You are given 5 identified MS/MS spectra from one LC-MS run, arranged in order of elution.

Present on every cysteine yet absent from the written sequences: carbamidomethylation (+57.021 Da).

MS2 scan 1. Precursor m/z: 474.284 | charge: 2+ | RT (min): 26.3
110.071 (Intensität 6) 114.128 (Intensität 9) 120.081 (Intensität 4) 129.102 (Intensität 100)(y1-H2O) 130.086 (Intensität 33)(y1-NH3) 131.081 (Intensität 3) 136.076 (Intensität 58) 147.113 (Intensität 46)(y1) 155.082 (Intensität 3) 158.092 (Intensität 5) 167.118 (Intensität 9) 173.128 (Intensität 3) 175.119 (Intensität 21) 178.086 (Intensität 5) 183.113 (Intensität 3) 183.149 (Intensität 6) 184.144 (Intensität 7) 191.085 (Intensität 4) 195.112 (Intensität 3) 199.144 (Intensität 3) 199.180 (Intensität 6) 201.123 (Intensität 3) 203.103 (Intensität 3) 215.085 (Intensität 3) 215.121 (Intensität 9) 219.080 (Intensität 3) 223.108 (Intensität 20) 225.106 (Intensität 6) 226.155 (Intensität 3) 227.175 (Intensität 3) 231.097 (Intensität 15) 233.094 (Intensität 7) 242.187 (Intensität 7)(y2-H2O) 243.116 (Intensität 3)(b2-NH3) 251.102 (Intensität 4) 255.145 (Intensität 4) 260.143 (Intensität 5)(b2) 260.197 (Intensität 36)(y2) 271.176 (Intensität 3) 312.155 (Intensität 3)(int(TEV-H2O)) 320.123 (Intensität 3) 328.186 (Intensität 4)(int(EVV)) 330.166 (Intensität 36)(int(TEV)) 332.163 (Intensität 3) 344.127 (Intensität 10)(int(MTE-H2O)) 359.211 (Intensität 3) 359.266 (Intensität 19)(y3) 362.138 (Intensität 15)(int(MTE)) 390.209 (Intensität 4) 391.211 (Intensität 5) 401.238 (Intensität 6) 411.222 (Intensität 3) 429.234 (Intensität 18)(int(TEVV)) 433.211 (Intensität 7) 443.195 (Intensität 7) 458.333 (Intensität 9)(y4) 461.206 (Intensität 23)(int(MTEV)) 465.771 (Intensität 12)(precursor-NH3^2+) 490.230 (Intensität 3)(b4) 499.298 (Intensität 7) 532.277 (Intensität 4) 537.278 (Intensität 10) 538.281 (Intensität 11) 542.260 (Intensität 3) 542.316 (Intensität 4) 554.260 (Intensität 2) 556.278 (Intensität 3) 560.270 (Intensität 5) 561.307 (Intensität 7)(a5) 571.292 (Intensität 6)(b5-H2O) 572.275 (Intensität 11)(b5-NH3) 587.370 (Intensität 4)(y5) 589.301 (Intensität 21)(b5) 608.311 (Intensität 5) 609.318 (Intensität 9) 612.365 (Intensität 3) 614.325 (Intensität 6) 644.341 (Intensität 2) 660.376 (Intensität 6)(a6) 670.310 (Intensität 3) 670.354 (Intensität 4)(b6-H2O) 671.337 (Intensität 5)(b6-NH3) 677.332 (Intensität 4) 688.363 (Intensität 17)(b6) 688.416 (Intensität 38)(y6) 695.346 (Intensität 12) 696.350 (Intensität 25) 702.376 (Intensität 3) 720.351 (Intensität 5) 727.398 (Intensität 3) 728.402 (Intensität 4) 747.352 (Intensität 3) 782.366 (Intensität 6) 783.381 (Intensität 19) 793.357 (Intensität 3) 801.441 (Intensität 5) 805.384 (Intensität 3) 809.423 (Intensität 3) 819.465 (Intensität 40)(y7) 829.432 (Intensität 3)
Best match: KMTEVVLK
Estimated confidence: 99%
Theoretical neutral mass: 946.5521 Da | Intensity explained: 54% | Taxon: Homo sapiens

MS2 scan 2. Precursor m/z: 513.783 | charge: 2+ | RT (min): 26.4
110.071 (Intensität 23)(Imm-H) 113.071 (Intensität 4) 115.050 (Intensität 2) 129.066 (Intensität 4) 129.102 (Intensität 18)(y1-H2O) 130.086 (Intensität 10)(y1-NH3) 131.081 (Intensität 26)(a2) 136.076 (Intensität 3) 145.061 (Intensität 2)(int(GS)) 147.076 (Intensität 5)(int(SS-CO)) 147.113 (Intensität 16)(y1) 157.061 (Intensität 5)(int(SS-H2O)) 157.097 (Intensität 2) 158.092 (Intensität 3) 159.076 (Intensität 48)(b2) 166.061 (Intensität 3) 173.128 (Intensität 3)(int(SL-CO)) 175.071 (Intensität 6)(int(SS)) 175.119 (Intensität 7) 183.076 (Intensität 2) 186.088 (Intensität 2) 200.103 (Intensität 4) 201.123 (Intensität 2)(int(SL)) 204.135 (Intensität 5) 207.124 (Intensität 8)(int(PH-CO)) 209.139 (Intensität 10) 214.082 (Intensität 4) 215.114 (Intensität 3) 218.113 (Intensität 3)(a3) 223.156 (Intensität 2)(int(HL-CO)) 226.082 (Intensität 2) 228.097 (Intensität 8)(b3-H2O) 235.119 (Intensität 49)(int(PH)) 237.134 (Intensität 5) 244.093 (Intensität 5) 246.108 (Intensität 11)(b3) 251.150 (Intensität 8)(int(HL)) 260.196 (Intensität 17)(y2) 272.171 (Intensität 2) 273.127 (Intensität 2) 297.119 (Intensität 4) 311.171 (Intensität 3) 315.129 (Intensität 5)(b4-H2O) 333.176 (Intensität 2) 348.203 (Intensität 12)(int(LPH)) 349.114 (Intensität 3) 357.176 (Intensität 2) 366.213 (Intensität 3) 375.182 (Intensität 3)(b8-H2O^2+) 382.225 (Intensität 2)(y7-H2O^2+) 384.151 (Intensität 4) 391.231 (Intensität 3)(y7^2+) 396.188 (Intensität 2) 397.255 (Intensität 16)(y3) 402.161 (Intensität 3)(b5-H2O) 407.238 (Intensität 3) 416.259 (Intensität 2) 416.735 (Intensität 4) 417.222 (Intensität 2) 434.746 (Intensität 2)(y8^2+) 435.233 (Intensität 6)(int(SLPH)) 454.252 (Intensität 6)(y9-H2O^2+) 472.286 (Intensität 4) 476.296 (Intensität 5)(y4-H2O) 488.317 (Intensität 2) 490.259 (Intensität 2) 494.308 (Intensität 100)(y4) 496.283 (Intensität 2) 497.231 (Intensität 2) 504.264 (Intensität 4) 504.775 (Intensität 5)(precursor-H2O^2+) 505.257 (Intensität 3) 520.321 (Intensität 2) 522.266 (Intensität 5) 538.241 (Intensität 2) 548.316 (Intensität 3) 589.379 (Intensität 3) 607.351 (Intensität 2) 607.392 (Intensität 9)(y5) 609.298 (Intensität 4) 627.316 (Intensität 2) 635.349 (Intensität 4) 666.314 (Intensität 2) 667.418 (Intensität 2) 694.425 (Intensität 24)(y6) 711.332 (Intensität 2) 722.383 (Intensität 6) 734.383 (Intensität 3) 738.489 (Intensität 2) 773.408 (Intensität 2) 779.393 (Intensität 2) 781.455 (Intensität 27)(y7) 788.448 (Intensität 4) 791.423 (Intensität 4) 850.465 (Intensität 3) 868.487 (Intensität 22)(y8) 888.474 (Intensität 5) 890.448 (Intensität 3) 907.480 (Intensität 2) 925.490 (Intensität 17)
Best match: TGSSSLPHLK
Estimated confidence: 99%
Theoretical neutral mass: 1025.5506 Da | Intensity explained: 71% | Taxon: Homo sapiens

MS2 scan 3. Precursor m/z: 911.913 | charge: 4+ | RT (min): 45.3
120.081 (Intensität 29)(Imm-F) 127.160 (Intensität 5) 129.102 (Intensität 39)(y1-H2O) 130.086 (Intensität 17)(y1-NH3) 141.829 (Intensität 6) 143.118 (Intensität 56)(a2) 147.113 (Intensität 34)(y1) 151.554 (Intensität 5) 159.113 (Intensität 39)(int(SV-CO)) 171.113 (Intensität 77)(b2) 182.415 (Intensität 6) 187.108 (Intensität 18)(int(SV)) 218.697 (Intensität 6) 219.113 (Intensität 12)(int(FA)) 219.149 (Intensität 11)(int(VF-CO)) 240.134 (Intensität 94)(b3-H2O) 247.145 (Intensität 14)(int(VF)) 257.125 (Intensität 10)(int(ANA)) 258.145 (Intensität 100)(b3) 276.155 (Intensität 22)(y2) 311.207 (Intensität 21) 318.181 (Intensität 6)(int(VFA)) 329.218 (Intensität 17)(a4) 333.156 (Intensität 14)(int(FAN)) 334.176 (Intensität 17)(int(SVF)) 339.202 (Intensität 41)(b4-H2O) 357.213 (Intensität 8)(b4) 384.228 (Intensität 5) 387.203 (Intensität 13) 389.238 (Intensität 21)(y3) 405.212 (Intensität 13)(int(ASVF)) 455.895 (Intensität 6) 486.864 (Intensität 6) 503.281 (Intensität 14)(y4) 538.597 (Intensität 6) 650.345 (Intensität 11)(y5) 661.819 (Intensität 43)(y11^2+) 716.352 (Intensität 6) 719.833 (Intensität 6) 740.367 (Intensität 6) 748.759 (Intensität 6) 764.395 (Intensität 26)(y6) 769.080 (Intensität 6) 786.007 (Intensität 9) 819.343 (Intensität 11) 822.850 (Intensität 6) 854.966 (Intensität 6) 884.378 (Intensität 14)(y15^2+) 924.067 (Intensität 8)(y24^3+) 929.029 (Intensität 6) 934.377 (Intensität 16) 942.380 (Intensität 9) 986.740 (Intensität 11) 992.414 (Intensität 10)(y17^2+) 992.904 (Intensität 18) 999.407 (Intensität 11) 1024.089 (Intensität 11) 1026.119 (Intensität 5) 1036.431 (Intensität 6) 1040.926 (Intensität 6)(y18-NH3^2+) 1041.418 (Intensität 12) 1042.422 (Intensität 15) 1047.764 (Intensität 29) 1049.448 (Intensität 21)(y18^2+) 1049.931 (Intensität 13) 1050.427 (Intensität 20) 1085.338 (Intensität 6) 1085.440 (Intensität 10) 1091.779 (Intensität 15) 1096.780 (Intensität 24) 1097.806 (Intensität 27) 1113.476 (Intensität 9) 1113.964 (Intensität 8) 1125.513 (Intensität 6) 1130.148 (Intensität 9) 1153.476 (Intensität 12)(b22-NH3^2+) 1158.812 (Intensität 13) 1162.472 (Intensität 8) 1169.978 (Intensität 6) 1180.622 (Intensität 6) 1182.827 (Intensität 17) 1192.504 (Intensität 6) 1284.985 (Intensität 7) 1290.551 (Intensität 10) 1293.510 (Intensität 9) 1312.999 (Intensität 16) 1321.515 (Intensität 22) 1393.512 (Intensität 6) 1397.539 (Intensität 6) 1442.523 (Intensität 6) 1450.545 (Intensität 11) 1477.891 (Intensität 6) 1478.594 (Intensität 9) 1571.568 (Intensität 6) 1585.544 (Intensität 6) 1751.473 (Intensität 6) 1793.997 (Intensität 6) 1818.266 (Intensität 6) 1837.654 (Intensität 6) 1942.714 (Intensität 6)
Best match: VASVFANADKGDDEKNTDNSEDSRAEDNFNLEK
Estimated confidence: 90%
Theoretical neutral mass: 3643.6146 Da | Intensity explained: 57% | Taxon: Homo sapiens

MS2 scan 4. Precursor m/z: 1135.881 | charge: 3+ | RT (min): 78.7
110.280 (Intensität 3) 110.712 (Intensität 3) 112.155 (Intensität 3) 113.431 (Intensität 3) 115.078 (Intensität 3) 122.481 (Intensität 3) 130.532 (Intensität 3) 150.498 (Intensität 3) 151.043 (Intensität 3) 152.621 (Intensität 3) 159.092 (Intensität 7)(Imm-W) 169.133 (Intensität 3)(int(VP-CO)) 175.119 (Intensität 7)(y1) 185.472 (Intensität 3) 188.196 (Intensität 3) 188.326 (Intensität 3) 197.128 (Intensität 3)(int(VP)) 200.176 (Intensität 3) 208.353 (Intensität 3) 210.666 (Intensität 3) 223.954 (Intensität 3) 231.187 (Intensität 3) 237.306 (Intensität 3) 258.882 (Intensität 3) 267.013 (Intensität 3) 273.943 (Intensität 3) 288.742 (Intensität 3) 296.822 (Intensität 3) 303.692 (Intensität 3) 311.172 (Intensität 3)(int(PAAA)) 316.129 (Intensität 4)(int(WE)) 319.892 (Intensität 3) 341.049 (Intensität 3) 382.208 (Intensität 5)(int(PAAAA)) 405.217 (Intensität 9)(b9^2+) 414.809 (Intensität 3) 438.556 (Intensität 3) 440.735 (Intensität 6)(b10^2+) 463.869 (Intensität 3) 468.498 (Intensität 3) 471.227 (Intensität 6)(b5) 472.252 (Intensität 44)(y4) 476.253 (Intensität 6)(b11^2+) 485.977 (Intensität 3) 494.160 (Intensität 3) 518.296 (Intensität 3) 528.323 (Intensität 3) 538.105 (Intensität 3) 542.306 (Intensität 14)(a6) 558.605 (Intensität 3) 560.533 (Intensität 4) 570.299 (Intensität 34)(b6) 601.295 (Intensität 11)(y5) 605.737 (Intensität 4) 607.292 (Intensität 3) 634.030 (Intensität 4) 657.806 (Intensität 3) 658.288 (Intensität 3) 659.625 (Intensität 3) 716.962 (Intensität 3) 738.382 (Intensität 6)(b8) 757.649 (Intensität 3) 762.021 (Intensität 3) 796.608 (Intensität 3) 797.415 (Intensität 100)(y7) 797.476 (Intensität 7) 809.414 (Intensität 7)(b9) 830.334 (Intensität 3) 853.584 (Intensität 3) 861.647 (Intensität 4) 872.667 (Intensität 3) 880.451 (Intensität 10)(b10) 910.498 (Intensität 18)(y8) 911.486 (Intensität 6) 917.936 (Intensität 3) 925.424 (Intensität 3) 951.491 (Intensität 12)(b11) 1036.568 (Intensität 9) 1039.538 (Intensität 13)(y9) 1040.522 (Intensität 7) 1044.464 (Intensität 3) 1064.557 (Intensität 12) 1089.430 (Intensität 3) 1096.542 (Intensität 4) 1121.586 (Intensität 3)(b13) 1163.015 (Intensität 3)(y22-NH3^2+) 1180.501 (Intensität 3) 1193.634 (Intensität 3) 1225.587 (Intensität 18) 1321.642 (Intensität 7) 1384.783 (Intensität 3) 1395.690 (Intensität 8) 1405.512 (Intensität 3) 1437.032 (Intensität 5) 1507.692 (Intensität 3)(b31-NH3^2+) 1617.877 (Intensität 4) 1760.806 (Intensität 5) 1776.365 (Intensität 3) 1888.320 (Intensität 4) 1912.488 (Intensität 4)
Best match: REGGAVPAAAALGAEADDDSADGLWELPVEPAER
Estimated confidence: 90%
Theoretical neutral mass: 3404.6121 Da | Intensity explained: 54% | Taxon: Homo sapiens

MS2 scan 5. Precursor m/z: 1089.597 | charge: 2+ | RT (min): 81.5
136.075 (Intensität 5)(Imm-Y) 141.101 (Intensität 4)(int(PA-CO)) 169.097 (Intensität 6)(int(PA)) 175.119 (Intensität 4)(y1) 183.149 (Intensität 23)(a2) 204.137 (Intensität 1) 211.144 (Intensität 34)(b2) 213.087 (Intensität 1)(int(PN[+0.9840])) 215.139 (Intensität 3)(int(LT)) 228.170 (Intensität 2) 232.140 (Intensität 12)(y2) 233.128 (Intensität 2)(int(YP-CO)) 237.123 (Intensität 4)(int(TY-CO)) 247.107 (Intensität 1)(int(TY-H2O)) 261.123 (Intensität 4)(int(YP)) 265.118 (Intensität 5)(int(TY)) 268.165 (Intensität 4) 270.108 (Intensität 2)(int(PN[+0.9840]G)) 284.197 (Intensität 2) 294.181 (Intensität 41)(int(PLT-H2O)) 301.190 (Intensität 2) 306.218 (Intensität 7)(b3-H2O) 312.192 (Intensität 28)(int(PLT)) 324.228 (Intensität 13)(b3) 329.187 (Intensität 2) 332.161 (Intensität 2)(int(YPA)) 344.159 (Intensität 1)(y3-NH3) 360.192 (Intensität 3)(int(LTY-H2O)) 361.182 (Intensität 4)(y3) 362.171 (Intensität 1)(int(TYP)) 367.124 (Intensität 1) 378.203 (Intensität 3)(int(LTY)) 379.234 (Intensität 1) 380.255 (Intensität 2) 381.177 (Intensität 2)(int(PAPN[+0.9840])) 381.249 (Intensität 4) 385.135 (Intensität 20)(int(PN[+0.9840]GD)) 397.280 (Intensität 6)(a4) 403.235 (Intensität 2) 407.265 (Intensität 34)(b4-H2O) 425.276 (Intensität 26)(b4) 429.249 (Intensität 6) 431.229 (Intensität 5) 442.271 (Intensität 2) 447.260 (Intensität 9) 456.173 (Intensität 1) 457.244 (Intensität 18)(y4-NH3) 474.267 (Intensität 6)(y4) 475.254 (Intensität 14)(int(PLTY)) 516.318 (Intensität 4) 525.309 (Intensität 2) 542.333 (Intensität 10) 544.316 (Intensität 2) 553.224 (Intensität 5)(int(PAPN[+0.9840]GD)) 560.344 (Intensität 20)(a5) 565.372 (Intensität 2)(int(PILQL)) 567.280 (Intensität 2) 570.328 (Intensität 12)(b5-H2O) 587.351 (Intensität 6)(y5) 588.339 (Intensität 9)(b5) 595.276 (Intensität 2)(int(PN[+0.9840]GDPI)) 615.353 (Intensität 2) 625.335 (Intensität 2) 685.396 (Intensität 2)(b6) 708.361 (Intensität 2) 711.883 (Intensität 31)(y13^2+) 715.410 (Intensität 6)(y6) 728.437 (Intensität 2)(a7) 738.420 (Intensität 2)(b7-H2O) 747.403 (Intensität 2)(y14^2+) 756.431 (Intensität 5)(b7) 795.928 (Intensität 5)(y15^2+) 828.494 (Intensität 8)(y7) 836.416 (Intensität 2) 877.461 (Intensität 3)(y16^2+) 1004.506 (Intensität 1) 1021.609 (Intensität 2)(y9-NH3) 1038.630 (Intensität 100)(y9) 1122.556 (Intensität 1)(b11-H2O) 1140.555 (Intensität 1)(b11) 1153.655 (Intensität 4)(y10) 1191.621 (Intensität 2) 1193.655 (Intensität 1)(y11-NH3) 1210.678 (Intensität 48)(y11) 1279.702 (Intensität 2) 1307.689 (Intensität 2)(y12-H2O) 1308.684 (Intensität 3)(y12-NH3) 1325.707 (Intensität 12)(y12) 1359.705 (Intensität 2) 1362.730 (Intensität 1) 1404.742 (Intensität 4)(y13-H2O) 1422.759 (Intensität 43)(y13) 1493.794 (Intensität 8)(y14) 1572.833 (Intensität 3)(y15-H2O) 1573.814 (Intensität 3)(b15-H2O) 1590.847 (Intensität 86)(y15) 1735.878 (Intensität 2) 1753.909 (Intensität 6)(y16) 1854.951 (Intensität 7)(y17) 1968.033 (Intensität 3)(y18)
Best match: LPLTYPAPN[+0.9840]GDPILQLLEGR
Estimated confidence: 99%
Theoretical neutral mass: 2177.1732 Da | Intensity explained: 91% | Taxon: Homo sapiens

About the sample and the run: Organism of origin: Homo sapiens. Experimental condition: clinical group: histologically normal; time: adult; material: CD8+ T cells; extract: basic reversed-phase peptide fractionation; method: basic reversed-phase fractionation, LTQ Orbitrap Elite; fraction: 04. The peptides result from digestion with trypsin. Ions fragmented via HCD.